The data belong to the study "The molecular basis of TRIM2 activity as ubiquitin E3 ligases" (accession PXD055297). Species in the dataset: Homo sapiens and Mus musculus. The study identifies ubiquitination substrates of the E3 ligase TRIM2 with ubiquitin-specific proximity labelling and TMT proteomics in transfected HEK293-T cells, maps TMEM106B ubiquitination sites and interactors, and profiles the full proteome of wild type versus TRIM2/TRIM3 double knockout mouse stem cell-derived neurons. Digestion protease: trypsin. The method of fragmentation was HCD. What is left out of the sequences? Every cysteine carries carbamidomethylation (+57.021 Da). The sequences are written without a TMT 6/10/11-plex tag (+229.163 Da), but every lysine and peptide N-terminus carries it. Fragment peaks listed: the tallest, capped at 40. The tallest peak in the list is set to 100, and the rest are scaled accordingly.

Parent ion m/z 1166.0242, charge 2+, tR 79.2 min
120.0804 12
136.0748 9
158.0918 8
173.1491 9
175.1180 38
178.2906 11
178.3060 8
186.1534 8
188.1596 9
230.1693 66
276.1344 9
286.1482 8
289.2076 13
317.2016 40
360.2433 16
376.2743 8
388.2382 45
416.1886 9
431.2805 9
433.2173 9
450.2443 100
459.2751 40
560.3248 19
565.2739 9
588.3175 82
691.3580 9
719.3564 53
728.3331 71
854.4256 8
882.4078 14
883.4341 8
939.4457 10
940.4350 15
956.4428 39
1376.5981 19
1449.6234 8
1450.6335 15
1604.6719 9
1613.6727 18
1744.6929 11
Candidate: SAAEMYGSSFDLDYDFQR
Chance of being right: 99%
Mods: only the fixed ones
Explained intensity: 80%
Precursor neutral mass: 2330.034 Da
Order not shown by the fragments: S8-D11, L12-D13, F16-Q17
Peaks accounted for:
120.08 → imm F
136.07 → imm Y
158.09 → y1-NH3
175.12 → y1
230.17 → whole tag
276.13 → internal-FQ
286.15 → y2-NH3
289.21 → a1
317.20 → b1
360.24 → a2
388.24 → b2
431.28 → a3
433.22 → y3-NH3
450.24 → y3
459.28 → b3
560.32 → a4
565.27 → y4
588.32 → b4
691.36 → a5
719.36 → b5
728.33 → y5
939.45 → b7
956.44 → y7
1449.62 → y12